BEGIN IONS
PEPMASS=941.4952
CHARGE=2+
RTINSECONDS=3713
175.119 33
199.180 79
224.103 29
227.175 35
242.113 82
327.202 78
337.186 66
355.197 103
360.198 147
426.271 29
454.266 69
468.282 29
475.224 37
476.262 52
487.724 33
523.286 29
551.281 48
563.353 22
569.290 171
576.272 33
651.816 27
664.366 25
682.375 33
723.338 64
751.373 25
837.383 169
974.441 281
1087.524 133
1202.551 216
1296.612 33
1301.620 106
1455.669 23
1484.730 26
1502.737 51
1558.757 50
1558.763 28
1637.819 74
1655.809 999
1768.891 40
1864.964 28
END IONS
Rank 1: LLPGSLVDIHNFTDANR
P(correct): 0.99
Formula: C83H132N24O26
Theoretical neutral mass: 1880.9745 Da
Mass error: +0.7 ppm
Intensity explained: 82%
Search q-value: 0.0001
From protein: DNA-directed RNA polymerase subunit beta' (rpoC, P60284)
Residues: 1092-1108
Taxon: Staphylococcus aureus
Neutral mass: 1880.976 Da
Residues the ladder does not order: A15-N16
Fragment annotation:
1655.809  y15
974.441  y8
1202.551  y10
569.290  int PGSLVD
837.383  y7
360.198  y3
1087.524  y9
1301.620  y11
355.197  int LPGS
242.113  int PGS
199.180  a2
454.266  int PGSLV
723.338  y6
1768.891  y16
475.224  y4
227.175  b2
576.272  y5
175.119  y1
487.724  y8++
468.282  b5
224.103  int PGS-H2O
1558.763  y14
751.373  y13++
563.353  b6-H2O

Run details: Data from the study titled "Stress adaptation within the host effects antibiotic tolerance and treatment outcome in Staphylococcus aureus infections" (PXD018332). Species of origin: Staphylococcus aureus. The study asks how host-mediated stress (acidic pH, neutrophils, murine abscesses) and antibiotic treatment promote antibiotic-tolerant persisters in Staphylococcus aureus. Proteomics of insoluble protein fractions was used to link protein aggregation with dormancy and regrowth. Experimental condition: extract: insoluble protein fraction, trypsin digest. The digesting enzyme was trypsin. Instrument for these spectra: Q Exactive.